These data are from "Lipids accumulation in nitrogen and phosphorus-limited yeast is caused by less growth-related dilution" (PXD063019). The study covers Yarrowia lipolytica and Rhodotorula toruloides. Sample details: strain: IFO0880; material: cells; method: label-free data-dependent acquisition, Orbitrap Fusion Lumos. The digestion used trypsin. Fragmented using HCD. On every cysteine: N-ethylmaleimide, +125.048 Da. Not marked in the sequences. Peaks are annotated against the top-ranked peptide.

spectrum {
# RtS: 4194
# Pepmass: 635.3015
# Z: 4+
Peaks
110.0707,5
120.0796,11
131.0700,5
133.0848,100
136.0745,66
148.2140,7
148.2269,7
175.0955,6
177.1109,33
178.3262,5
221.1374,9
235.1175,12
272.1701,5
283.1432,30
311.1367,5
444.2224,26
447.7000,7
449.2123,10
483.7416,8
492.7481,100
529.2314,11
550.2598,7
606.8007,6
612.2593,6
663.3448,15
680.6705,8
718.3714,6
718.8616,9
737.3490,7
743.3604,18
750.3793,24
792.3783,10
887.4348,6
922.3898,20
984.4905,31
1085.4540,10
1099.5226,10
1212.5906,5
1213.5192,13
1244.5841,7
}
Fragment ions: 272.1701 = y2 +PR, 750.3793 = y6, 887.4348 = y7 +H, 444.2224 = y7++, 984.4905 = y8 +P, 492.7481 = y8++, 1099.5226 = y9 +D, 550.2598 = y9++, 1212.5906 = y10 +L, 606.8007 = y10++, 663.3448 = y11++ +I, 680.6705 = y17+++, 743.3604 = y19+++ +GM, 792.3783 = y20+++ +F, 311.1367 = b2 +YF, 922.3898 = b8, 1085.4540 = b9 +Y, 1213.5192 = b10 +Q, 483.7416 = y8-H2O++, 718.3714 = y12-H2O++, 718.8616 = y12-NH3++, 283.1432 = a2, 235.1175 = internal-PH, 110.0707 = immonium H, 120.0796 = immonium F, 136.0745 = immonium Y
Candidate peptides:
1. YFGMHTNAYQILDPHDSLYPR - 0.99
Mods: none
Theoretical neutral mass: 2537.1798 Da
Precursor mass error: -1.1 ppm
Cleavages seen: 12 of 20
Precursor neutral mass: 2537.177 Da
Order not shown by the fragments: G3-M4, H5-A8, D16-Y19, P20-R21